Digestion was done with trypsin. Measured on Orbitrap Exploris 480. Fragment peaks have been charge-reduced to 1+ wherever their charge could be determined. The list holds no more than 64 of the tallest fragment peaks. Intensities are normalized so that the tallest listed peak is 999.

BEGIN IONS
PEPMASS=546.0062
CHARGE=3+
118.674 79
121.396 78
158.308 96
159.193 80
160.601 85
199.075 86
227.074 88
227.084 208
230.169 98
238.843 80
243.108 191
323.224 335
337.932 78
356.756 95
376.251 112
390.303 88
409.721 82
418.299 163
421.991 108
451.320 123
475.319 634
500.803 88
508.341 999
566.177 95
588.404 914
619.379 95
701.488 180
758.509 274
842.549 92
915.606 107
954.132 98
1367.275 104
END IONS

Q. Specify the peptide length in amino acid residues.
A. The peptide is 11 residues long.

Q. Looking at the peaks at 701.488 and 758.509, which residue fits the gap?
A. The step is 57.021; glycine (G) has residue mass 57.021 and matches it.

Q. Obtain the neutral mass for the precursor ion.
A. A neutral mass of 1634.997 Da follows from (m/z − 1.00728) × 3.

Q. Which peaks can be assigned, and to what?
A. 451.320 -> y1 +K(tmtpro) | 508.341 -> y2 +G | 418.299 -> b1 +(tmtpro)-I | 475.319 -> b2 +G | 588.404 -> b3 +L | 701.488 -> b4 +L | 758.509 -> b5 +G | 619.379 -> y3-NH3 | 390.303 -> a1 | 243.108 -> int GAN

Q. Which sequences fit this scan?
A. (tmtpro)-IGLLGANGQGK(tmtpro) (prob. 0.99)